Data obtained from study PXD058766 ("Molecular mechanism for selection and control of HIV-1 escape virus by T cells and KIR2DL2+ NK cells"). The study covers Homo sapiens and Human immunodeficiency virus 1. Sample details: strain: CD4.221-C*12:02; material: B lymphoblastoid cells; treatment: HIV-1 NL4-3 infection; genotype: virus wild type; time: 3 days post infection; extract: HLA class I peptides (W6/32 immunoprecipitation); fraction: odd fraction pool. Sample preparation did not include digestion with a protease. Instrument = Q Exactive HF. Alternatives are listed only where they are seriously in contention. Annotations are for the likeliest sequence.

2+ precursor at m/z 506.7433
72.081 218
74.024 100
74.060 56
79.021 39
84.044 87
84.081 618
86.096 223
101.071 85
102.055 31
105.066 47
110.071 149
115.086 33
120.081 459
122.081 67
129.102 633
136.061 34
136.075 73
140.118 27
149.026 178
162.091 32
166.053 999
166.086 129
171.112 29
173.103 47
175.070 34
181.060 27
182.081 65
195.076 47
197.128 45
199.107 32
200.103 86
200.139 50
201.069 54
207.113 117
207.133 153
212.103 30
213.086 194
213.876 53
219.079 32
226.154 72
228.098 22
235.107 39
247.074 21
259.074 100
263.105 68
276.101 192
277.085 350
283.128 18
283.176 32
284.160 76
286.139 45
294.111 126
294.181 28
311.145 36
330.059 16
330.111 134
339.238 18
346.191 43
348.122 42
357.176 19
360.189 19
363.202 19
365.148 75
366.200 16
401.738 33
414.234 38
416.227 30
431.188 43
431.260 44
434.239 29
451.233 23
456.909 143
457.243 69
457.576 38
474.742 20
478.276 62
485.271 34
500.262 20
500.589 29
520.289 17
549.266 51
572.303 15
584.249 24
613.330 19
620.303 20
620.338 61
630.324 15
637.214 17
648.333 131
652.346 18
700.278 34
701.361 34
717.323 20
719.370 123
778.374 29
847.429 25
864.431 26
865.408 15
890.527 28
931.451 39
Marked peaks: 166.053 y1 +M(ox) | 294.111 y2 +Q | 365.148 y3 +A | 778.374 y7 | 865.408 y8 +S | 235.107 b2 +FS | 363.202 b3 +K | 434.239 b4 +A | 549.266 b5 +D | 648.333 b6 +V | 719.370 b7 +A | 360.189 b7(2+) | 847.429 b8 +Q | 102.055 y1-64 | 276.101 y2-18 | 277.085 y2-17 | 348.122 y3-17 | 416.227 b4-18 | 630.324 b6-18 | 701.361 b7-18 | 207.113 a2 | 620.338 a6 | 474.742 prec-64(2+) | 286.139 internal ADV | 357.176 internal ADVA | 414.234 internal KADV | 72.081 V immonium | 84.044 Q-17 immonium | 84.081 K-17 immonium | 101.071 Q immonium | 120.081 F immonium
What it could be: {"FSKADVAQM(ox)": "99%"}
PTMs: oxidation on M9
Calculated mass: 1011.4695 Da
Share of listed intensity explained: 49%
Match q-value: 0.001
Protein's organism: Homo sapiens
Neutral mass: 1011.472 Da
Residues the ladder does not order: none